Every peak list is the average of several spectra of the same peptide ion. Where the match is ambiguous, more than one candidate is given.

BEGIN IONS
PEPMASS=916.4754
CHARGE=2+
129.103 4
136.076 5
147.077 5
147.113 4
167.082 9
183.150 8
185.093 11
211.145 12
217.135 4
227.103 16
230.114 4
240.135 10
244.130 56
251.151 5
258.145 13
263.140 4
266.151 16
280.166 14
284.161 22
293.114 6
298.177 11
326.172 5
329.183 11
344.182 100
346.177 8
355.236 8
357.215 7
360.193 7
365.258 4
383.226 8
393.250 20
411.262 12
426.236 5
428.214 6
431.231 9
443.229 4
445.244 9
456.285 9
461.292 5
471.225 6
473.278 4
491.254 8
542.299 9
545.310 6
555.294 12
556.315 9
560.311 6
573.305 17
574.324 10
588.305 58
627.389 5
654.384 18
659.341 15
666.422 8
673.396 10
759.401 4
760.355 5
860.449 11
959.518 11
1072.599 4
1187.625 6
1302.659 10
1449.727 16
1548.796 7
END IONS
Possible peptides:
* PSVVFDDIVTNEQIQK (99%)
Mods: none; Monoisotopic mass: 1830.9363 Da; Intensity explained: 22%; Backbone bonds with an ion: 9 of 15
Matched peaks:
  129.103 y1-H2O
  147.113 y1
  167.082 b2-H2O
  185.093 b2
  258.145 y2-NH3
  266.151 b3-H2O
  284.161 b3
  355.236 a4
  383.226 b4
  759.401 y6
  760.355 b7
  860.449 y7
  959.518 y8
  1072.599 y9
  1302.659 y11
  1449.727 y12
  1548.796 y13

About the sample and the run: The sample was obtained from Escherichia coli. The experiment used HCD for fragmentation.